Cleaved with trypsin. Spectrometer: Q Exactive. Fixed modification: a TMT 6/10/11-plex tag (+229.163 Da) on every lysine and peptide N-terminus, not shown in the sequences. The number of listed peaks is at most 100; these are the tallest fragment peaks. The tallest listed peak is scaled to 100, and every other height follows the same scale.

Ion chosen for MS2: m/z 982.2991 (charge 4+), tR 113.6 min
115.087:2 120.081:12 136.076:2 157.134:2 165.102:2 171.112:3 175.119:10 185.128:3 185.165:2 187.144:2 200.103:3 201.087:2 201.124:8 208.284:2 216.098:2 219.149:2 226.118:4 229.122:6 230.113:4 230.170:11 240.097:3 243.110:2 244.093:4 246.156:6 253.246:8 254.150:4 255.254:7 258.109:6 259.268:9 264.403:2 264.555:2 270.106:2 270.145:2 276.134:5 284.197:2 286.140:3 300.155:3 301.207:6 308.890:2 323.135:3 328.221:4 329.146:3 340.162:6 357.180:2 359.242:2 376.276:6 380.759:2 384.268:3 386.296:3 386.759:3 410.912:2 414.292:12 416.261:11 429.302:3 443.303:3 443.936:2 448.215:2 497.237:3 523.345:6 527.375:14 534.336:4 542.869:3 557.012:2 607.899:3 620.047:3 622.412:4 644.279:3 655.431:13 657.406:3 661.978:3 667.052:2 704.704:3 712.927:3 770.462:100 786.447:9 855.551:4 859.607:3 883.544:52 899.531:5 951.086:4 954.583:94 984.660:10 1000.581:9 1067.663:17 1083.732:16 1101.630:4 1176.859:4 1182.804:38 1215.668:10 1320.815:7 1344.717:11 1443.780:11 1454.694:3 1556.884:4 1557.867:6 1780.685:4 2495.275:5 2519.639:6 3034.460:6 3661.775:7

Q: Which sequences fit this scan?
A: ALLQDIAILTGAEFQASDLGLLVENTTIEQLGLAR 99%

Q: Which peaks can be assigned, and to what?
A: 120.08 = imm(F), 157.13 = int(IA-CO), 171.11 = int(LG), 175.12 = y(1), 185.13 = int(IA), 200.10 = int(QA), 201.09 = int(AE), 216.10 = int(NT), 230.11 = int(TGA), 230.17 = cleaved tag, 240.10 = int(EQ-H2O), 244.09 = int(QD), 246.16 = y(2), 258.11 = int(EQ), 276.13 = int(FQ), 284.20 = int(LGL), 286.14 = int(DLG), 300.16 = int(DIA), 301.21 = b(1), 328.22 = int(ILT), 357.18 = int(LQD), 359.24 = y(3), 386.30 = a(2), 414.29 = b(2), 416.26 = y(4), 527.38 = b(3), 655.43 = b(4), 657.41 = y(6), 770.46 = b(5), 786.45 = y(7), 855.55 = a(6), 883.54 = b(6), 899.53 = y(8), 954.58 = b(7), 1000.58 = y(9), 1067.66 = b(8), 1101.63 = y(10), 1215.67 = y(11), 1320.82 = b(11)-H2O, 1344.72 = y(12), 1443.78 = y(13)

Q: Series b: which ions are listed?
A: b1, b2, b3, b4, b5, b6, b7 and b8.

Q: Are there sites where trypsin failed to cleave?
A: Zero.

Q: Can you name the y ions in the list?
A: y1, y2, y3, y4, y6, y7, y8, y9, y10, y11, y12 and y13.

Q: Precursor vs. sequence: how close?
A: theoretical_mz=982.2976; error=+1.5 ppm.